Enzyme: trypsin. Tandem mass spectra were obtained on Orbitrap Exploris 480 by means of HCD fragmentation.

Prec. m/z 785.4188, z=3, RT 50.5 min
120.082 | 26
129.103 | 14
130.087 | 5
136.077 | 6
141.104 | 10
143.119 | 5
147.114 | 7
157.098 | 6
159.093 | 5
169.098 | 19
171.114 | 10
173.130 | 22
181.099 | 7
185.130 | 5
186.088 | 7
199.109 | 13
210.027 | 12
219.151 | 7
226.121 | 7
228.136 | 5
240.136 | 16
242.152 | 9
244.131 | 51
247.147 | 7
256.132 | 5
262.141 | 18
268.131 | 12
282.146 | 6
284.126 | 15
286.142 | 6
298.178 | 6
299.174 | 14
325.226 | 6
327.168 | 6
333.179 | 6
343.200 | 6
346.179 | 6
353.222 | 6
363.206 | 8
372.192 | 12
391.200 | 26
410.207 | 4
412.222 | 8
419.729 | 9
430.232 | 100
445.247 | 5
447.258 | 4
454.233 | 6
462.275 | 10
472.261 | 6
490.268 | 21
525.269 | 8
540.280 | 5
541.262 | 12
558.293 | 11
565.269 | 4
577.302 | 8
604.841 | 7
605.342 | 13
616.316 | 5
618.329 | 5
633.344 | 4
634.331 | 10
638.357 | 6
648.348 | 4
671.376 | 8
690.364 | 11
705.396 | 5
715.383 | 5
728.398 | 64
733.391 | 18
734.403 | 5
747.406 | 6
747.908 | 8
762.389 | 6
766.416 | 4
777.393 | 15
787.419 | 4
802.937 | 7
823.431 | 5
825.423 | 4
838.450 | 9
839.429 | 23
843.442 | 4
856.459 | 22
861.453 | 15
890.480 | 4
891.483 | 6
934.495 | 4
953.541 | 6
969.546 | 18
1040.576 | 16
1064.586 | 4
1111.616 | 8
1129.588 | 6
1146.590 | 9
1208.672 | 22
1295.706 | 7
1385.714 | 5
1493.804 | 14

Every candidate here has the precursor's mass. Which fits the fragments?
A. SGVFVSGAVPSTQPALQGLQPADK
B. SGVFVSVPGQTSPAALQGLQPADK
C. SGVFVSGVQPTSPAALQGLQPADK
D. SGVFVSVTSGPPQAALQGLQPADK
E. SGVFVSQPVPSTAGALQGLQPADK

Candidate C.

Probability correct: 99%
Labelled peaks:
immonium F: 120.08
y1-H2O: 129.10
y1-NH3: 130.09
internal PA-CO: 141.10
internal GL-CO: 143.12
y1: 147.11
internal GV: 157.10
internal PA: 169.10
internal GL: 171.11
internal PT-H2O: 181.10
internal AL: 185.13
internal QG: 186.09
internal PT: 199.11
internal VF-CO: 219.15
b3-H2O: 226.12
internal VQ: 228.14
internal PAA: 240.14
internal LQ: 242.15
b3: 244.13
internal VF: 247.15
internal SPA: 256.13
y2: 262.14
internal PTS-H2O: 268.13
internal PAD: 284.13
internal PTS: 286.14
internal LQG: 299.17
internal QPT: 327.17
y3: 333.18
internal VSGV: 343.20
internal PAAL: 353.22
a4: 363.21
internal SGVQ: 372.19
b4: 391.20
y4-H2O: 412.22
y8-H2O 2+: 419.73
y4: 430.23
internal PTSPA: 454.23
a5: 462.28
b5-H2O: 472.26
b5: 490.27
internal PTSPAA: 525.27
y5-H2O: 540.28
y5-NH3: 541.26
y5: 558.29
b6: 577.30
y12 2+: 604.84
b7-H2O: 616.32
y6: 671.38
y14-NH3 2+: 690.36
a8: 705.40
b8-H2O: 715.38
y7: 728.40
b8: 733.39
y15 2+: 747.41
y15 2+ 13C: 747.91
y8-H2O: 838.45
y8-NH3: 839.43
b9-H2O: 843.44
y8: 856.46
b9: 861.45
y9: 969.55
y10: 1040.58
y11: 1111.62
b12: 1146.59
y12: 1208.67
y13: 1295.71
b15: 1385.71
y15: 1493.80